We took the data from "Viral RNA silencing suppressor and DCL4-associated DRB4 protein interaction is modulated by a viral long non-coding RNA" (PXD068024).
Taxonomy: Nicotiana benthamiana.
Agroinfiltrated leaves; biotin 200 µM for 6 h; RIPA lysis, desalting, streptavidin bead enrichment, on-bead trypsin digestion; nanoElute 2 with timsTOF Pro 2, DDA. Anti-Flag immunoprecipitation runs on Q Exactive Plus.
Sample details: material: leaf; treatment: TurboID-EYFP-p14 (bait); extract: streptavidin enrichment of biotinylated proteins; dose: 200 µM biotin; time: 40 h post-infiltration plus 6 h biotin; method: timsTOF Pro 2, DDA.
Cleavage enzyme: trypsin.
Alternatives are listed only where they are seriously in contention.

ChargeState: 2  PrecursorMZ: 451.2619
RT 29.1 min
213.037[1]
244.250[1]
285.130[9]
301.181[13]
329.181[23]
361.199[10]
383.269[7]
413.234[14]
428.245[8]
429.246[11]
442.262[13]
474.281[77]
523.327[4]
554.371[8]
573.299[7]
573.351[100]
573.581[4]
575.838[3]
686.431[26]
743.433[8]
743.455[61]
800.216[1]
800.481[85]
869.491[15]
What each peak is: 573.351 -> y4, 800.481 -> y7, 474.281 -> y3, 743.455 -> y6, 686.431 -> y5, 329.181 -> b4, 442.262 -> precursor-H2O++, 361.199 -> y2, 428.245 -> b5, 523.327 -> b6-H2O
Sequence: TGGLVIWR
Chance of being right: 0.90
PTMs: none
Molecular formula: C42H68N12O10
Monoisotopic mass: 900.5181 Da
Share of listed intensity explained: 80%
Cleavages seen: 6 of 7
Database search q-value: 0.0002
Order not shown by the fragments: W7-R8